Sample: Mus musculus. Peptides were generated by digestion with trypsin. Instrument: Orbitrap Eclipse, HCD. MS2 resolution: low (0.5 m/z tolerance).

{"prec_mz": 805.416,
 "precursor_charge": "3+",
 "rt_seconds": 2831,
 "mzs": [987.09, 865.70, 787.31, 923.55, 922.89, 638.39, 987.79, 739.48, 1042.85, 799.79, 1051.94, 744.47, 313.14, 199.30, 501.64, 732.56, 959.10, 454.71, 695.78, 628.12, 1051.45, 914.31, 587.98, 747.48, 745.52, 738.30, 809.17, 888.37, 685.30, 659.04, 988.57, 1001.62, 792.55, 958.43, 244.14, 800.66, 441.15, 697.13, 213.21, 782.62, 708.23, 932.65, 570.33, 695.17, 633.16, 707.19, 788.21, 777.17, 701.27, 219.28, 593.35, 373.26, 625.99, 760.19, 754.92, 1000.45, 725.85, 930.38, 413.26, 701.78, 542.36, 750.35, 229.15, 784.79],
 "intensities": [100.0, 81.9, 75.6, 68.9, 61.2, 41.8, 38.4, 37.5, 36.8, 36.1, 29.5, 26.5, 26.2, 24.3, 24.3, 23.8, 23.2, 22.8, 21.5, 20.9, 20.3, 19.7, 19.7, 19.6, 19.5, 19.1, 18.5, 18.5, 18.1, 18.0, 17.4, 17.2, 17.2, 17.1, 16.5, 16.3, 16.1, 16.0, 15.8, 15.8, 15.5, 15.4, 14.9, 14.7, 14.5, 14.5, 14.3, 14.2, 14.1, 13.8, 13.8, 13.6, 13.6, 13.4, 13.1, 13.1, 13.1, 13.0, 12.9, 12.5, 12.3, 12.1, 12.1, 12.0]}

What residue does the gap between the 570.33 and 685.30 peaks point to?
Observed 114.97, residue mass 115.03, matched to aspartate (D).

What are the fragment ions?
987.09 y19(2+), 865.70 y16(2+), 922.89 y17(2+), 638.39 y6, 739.48 y21(3+), 1042.85 y20-18(2+), 799.79 p-18(3+), 1051.94 y20(2+), 744.47 y13(2+), 313.14 b3, 199.30 b2, 501.64 y5 or y9(2+), 685.30 b7, 1001.62 y9, 570.33 b6, 701.27 y12(2+)

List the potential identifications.
VVNEGADGGQSVYHIHLHVLGGR
Estimated probability: 99%

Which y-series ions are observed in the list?
y6, y9, y12, y13, y16, y17, y19, y20 and y21.

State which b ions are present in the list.
b2, b3, b6 and b7.

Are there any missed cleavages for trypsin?
Count: 0.

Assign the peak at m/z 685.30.
m/z 685.30 represents b7, namely the first 7 residues (VVNEGAD), charge 1+.